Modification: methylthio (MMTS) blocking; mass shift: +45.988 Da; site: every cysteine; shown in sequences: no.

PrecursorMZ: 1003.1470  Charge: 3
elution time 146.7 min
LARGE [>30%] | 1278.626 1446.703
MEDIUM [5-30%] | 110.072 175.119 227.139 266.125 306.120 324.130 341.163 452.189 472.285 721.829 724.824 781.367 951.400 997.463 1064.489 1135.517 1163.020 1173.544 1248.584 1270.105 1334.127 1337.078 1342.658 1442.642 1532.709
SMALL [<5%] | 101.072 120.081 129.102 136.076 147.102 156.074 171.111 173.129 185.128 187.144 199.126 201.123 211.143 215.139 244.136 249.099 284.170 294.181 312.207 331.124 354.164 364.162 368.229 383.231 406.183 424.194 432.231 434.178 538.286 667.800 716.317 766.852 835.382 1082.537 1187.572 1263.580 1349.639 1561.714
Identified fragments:
mz,ion
175.119,y1
472.285,y4
951.400,y8
1064.489,y9
1135.517,y10
1248.584,y11
1349.639,y12
1446.703,y13
1173.544,y21^2+
1278.626,y23^2+
1342.658,y24^2+
324.130,b3
452.189,b4
667.800,b12^2+
724.824,b13^2+
1561.714,b14
781.367,b14^2+
368.229,y3-NH3
1270.105,y23-NH3^2+
1334.127,y24-NH3^2+
306.120,b3-H2O
434.178,b4-H2O
716.317,b13-NH3^2+
424.194,a4
997.463,precursor-NH3^3+
185.128,internal IA
187.144,internal LT-CO
211.143,internal PL
215.139,internal LT
266.125,internal HQ
331.124,internal NTD
383.231,internal PTIA
101.072,immonium Q
110.072,immonium H
136.076,immonium Y
Putative IDs: {"ADHQPLTEASYVNIPTIALCNTDSPLR + a sodium ion in place of a proton (+21.982 Da) (site open)": 0.90}

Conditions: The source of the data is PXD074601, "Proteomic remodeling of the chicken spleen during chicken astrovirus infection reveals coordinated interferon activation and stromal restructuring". Material from Gallus gallus was analysed. The study asks how chicken astrovirus infection, linked to white chick syndrome, changes the spleen proteome. Twenty-one-day-old specific-pathogen-free White Leghorn chickens were orally infected with the virus or given PBS, and spleens taken 4 days later were compared by label-free quantitative proteomics and integrated with earlier RNA-seq data. Experimental condition: strain: specific-pathogen-free White Leghorn; material: spleen; time: 4 days post-infection. The protein sample was treated with trypsin for digestion. The experiment used Q Exactive as its mass spectrometer.